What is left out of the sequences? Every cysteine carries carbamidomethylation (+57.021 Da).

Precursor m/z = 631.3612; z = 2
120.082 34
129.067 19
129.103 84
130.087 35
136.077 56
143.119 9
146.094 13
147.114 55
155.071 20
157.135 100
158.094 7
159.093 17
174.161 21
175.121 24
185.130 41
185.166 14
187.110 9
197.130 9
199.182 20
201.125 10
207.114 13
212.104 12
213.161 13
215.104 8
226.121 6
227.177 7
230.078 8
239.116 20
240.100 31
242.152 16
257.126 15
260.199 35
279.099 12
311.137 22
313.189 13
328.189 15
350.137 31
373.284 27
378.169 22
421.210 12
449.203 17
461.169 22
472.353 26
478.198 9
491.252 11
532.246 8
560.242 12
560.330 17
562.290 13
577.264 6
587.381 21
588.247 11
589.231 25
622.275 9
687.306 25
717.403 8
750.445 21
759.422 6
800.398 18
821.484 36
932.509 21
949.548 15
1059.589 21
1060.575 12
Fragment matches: 147.114 = y1, 260.199 = y2, 373.284 = y3, 472.353 = y4, 587.381 = y5, 750.445 = y6, 821.484 = y7, 949.548 = y8, 185.130 = b2, 313.189 = b3, 129.103 = y1-H2O, 130.087 = y1-NH3, 932.509 = y8-NH3, 1059.589 = y9-H2O, 1060.575 = y9-NH3, 157.135 = a2, 185.166 = int(VL-CO), 187.110 = int(DV-CO), 199.182 = int(LI-CO), 213.161 = int(VL), 215.104 = int(DV), 227.177 = int(LI), 242.152 = int(LQ), 257.126 = int(QQ), 279.099 = int(YD), 328.189 = int(DVL), 350.137 = int(AYD), 378.169 = int(YDV), 449.203 = int(AYDV), 478.198 = int(QAYD), 491.252 = int(YDVL), 136.077 = immonium Y
Top candidate: ALQQAYDVLIK
Assignment confidence: firm
Molecular formula: C58H96N14O17; Monoisotopic mass: 1260.7078 Da; Matched intensity: 63%; Bond coverage: 9 of 10; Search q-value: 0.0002; Protein match: DENN domain-containing protein 4C (DENND4C, Q5VZ89); Taxon: Homo sapiens; Precursor neutral mass: 1260.708 Da

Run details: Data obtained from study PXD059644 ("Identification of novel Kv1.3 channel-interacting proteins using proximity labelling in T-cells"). Sample source (organism): Homo sapiens. Conditions of this sample: strain: Jurkat clone E6-1; material: cells; medium: RPMI-1640 with 10% FBS. The digestion used trypsin. Run on Q Exactive. Fragments with a clear isotope pattern were recalculated as singly charged ions.